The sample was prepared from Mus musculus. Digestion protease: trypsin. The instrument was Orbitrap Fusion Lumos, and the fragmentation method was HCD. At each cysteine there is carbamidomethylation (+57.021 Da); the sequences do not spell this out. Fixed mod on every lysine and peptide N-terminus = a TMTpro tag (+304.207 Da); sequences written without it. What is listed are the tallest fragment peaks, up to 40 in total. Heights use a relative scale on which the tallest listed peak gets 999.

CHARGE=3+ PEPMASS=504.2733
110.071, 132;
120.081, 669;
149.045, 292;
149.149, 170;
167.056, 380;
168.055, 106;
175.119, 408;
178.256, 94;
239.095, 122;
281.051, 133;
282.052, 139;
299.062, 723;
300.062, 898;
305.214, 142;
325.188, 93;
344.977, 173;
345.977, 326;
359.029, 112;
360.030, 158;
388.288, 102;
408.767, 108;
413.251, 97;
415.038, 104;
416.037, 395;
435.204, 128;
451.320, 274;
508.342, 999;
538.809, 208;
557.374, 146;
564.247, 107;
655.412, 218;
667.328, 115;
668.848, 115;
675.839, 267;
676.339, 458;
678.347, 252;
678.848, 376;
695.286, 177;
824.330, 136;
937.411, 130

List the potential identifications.
LRLEMEMER
Reliability: 99%

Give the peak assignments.
y1+ 175.119, y3+ 435.204, y4+ 564.247, y5+ 695.286, y6+ 824.330, y7+ 937.411, b4++ 408.767, b6++ 538.809, b8++ 668.848, b2-NH3+ 557.374, intact tag 305.214

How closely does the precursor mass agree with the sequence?
Error in ppm: +0.8 (calculated m/z 504.2729).

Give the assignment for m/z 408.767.
For m/z 408.767, the assignment is b4++: the first 4 residues (LRLE), charge 2+.

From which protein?
Unconventional myosin-XVIIIa (Myo18a, Q9JMH9), residues 1569 to 1577.